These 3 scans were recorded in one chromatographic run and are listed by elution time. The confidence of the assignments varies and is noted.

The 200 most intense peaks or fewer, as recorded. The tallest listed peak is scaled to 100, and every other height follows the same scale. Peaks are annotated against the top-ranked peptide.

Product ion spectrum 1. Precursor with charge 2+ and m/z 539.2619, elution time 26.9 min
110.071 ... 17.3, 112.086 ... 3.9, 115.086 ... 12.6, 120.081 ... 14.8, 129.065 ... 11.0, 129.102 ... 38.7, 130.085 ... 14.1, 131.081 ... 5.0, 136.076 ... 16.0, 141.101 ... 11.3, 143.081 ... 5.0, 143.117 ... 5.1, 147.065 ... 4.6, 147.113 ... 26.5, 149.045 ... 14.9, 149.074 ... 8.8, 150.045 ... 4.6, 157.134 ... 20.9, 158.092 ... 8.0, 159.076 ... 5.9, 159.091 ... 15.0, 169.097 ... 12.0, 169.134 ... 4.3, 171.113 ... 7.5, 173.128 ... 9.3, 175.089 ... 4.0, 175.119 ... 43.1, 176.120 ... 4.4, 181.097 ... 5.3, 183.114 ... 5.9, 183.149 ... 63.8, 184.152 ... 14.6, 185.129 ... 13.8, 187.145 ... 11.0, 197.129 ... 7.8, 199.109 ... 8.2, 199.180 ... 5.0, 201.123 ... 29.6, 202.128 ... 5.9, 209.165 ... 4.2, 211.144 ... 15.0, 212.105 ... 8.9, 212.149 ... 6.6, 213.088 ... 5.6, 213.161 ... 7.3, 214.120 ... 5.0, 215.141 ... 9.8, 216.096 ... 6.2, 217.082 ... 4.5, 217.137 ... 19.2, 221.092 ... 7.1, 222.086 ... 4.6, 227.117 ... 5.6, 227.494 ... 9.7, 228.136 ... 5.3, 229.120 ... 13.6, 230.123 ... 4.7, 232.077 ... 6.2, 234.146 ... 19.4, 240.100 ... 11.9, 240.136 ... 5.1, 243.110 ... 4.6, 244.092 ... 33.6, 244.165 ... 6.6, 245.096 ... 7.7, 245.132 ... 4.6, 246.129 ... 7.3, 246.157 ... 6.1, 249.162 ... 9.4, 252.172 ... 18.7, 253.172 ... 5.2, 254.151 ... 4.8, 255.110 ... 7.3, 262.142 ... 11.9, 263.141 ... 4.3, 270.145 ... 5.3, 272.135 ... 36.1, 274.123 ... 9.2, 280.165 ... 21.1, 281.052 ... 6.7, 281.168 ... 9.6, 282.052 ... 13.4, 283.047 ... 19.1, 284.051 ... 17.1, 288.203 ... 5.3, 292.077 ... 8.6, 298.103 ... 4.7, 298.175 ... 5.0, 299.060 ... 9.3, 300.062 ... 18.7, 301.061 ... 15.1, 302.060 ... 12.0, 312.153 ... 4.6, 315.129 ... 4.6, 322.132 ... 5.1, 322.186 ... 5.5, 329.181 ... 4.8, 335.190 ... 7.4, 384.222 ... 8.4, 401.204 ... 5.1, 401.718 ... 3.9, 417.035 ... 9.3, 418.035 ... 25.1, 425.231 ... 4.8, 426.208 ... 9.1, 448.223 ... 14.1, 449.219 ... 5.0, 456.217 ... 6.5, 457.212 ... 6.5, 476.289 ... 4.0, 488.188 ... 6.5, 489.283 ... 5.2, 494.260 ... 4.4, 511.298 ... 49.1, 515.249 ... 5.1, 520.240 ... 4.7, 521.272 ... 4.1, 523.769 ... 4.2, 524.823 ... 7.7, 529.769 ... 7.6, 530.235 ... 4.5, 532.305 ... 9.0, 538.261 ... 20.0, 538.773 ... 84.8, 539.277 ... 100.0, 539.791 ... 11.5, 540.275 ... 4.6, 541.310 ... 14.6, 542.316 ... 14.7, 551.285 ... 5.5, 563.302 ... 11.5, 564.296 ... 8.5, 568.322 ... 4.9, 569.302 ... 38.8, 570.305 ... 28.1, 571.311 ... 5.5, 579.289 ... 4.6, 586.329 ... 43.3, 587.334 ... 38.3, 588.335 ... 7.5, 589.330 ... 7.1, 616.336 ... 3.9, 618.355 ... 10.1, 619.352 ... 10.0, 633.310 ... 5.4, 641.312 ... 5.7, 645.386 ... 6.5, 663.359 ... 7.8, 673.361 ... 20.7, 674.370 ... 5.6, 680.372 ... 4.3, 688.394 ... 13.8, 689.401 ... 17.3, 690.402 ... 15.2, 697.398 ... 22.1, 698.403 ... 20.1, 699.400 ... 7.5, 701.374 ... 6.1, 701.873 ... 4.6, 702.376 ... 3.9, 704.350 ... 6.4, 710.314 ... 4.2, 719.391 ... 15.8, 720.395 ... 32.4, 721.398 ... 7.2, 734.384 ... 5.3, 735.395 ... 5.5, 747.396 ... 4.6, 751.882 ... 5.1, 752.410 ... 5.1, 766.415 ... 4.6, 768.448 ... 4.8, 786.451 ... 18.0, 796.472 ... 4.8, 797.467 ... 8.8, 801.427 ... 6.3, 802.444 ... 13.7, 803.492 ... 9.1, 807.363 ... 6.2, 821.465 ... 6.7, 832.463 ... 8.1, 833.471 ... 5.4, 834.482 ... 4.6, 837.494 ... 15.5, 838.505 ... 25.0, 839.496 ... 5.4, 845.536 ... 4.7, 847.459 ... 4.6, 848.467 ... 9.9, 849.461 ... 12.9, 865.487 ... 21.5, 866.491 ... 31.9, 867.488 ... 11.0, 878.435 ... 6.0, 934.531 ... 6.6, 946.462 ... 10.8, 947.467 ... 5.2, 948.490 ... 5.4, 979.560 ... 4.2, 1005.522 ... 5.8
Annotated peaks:
- y1 +R, 175.12
- y2 +A, 246.16
- y5 +EQL, 616.34
- y6 +G, 673.36
- y7 +L, 786.45
- b2 +MC(+57.02), 292.08
- y1-NH3, 158.09
- imm. R-NH3, 112.09
- y1 isotope, 176.12
- y6 isotope, 674.37
Top hit: MC(+57.02)LGEQLAR
Estimated confidence: 55%
Runners-up: something unlisted, probability 45%
Precursor neutral mass: 1076.509 Da
Likely also present: AGDLGVDLTSK, 2+, precursor 538.28. Ions: b2 129.07, y1 147.11, y2 234.15, b3 244.09, y3 335.19, y5 563.30, y7 719.39

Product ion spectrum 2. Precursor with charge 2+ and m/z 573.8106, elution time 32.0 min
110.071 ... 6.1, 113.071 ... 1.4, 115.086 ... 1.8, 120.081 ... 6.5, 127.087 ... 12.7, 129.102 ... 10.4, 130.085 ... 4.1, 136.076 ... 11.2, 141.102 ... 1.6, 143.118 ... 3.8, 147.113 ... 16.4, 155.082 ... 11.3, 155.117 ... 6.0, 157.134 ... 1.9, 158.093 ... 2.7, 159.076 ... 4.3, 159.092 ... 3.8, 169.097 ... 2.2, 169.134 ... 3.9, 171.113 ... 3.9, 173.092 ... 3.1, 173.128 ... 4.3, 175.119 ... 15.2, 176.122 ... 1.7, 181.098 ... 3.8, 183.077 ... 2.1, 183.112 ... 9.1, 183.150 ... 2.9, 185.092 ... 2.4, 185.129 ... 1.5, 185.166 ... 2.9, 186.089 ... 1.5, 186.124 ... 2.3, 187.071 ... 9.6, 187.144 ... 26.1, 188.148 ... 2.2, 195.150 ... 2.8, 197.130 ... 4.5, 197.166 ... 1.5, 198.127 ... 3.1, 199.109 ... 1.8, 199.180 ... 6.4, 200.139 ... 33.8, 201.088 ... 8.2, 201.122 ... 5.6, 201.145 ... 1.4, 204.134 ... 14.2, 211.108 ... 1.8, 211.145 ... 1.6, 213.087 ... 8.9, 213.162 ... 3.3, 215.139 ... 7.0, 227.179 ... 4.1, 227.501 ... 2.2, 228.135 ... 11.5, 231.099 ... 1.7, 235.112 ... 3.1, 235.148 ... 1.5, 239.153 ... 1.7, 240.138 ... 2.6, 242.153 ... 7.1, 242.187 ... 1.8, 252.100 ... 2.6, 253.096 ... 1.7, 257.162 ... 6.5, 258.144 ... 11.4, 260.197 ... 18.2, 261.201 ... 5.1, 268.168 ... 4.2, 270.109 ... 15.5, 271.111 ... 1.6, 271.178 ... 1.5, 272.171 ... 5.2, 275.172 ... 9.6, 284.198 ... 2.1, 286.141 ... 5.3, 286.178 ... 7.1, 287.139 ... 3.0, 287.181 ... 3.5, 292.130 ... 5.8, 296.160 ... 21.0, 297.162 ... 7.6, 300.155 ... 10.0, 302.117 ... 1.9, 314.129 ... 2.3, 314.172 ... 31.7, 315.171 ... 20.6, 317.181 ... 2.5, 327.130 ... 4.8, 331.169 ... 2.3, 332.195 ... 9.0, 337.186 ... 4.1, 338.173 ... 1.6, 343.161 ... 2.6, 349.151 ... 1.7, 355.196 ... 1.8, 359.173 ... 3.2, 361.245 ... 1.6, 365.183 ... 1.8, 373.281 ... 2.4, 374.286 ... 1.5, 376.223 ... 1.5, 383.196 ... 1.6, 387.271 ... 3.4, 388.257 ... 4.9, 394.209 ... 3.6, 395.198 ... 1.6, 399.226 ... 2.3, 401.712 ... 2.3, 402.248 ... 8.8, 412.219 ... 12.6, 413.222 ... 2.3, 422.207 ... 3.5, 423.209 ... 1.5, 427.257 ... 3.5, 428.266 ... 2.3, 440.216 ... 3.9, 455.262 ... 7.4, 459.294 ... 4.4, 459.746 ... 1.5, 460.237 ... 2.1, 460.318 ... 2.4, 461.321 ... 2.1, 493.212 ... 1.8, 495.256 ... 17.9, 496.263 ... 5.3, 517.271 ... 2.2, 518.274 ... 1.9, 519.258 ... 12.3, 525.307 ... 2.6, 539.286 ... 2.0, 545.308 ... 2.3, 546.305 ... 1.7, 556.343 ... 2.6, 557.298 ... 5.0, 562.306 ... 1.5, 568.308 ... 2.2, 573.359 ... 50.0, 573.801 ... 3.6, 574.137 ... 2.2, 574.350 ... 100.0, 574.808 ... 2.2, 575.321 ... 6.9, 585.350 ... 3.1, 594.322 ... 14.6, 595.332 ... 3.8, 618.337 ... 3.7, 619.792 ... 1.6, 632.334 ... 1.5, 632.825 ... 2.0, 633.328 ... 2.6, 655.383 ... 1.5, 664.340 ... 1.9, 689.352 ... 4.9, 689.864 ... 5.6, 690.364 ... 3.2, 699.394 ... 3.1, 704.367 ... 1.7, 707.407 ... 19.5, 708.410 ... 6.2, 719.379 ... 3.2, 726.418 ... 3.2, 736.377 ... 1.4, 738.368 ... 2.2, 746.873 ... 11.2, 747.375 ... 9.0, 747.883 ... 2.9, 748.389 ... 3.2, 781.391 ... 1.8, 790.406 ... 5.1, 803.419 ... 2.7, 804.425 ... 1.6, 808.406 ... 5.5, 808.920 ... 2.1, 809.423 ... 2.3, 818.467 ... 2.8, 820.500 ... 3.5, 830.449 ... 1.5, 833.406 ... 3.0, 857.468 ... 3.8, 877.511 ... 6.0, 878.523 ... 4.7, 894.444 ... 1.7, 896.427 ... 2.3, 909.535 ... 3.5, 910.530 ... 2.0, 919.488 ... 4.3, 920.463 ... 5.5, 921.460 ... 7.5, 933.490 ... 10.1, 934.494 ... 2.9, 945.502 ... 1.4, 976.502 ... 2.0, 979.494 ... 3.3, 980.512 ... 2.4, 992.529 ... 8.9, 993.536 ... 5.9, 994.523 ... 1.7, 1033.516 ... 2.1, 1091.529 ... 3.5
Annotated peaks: nothing assigned
Top hit: no reliable match
Precursor neutral mass: 1145.607 Da

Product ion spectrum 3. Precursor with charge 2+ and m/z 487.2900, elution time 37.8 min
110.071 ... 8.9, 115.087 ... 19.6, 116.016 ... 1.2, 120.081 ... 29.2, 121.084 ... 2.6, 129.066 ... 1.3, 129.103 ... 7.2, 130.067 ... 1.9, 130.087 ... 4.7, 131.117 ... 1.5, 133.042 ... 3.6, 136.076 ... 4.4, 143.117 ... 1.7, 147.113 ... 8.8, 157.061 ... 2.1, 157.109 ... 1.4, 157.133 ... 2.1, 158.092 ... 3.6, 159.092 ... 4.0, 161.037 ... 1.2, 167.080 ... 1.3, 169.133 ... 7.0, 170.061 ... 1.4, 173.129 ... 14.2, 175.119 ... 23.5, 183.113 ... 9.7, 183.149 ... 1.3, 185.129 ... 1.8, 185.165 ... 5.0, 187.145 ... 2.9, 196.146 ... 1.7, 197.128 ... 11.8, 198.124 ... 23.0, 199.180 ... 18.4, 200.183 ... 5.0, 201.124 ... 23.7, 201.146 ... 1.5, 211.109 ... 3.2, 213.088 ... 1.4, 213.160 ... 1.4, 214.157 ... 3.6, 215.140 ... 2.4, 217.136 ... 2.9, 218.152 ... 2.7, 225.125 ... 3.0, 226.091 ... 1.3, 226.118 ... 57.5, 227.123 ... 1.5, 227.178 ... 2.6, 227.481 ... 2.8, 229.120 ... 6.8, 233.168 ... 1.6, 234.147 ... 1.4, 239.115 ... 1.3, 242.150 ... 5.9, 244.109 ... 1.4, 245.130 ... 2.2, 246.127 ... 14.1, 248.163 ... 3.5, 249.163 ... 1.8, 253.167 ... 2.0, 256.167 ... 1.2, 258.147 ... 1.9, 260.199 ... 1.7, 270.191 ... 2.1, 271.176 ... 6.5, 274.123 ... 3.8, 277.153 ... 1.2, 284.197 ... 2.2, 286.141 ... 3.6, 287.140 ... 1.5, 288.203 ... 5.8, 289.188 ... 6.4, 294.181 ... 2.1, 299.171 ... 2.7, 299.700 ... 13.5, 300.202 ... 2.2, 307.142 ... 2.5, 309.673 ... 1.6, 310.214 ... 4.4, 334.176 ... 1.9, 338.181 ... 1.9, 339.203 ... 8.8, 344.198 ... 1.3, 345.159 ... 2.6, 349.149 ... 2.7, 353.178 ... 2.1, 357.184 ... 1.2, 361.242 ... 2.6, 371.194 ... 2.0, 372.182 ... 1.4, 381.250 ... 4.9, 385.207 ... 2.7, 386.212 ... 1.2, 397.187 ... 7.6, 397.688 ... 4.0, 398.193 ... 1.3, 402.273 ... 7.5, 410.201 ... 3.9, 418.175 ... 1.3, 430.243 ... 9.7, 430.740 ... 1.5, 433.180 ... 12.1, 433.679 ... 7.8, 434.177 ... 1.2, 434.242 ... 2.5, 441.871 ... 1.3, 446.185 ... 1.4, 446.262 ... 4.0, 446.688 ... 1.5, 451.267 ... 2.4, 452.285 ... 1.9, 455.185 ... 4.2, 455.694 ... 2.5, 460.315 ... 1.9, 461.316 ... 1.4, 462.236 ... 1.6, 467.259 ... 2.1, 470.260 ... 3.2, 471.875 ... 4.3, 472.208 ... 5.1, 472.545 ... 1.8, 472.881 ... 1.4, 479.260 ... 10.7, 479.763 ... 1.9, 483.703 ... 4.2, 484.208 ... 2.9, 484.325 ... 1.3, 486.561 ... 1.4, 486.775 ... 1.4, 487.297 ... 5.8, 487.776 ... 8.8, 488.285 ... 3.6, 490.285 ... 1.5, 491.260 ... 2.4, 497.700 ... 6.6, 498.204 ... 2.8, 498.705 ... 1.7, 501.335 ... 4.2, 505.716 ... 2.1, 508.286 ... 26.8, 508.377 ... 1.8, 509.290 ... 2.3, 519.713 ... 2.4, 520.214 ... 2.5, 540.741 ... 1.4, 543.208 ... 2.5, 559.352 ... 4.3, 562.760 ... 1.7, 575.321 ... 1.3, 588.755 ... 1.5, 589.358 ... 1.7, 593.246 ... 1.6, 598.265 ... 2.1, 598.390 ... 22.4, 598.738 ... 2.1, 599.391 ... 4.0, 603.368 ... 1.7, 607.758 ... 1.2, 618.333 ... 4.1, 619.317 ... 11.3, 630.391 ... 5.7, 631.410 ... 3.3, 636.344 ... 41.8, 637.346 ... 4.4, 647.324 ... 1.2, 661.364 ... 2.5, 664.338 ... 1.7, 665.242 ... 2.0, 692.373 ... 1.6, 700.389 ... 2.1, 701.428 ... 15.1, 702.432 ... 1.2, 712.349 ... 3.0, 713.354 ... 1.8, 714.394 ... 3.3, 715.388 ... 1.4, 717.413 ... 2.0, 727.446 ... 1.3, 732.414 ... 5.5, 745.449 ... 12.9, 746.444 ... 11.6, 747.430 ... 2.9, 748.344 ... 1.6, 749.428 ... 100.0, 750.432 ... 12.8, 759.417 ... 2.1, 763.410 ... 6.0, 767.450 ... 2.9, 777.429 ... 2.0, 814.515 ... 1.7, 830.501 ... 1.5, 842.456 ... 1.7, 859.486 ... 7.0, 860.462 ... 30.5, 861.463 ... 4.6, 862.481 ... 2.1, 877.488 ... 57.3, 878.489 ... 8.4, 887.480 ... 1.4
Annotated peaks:
- y1 +K, 147.11
- y2 +A, 218.15
- y3 +A, 289.19
- y4 +L, 402.27
- y5 +V, 501.34
- y6 +P, 598.39
- y6++, 299.70
- y7 +F, 745.45
- b2 +EV, 229.12
- y1-H2O, 129.10
- y1-NH3, 130.09
- y3-H2O, 271.18
- b2-H2O, 211.11
- a2, 201.12
- imm. F, 120.08
- imm. F isotope, 121.08
- y6++ isotope, 300.20
- y6 isotope, 599.39
Top hit: EVFPVLAAK
Estimated confidence: 90%
Backbone bonds with an ion: 7 of 8; Precursor neutral mass: 972.565 Da; Residues the ladder does not order: E1-V2

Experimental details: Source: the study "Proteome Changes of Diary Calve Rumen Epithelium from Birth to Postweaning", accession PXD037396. Sample origin: Bos taurus. Sample details: strain: Holstein; material: rumen epithelium. Enzyme: trypsin. Instrument = Q Exactive HF; fragmentation = HCD.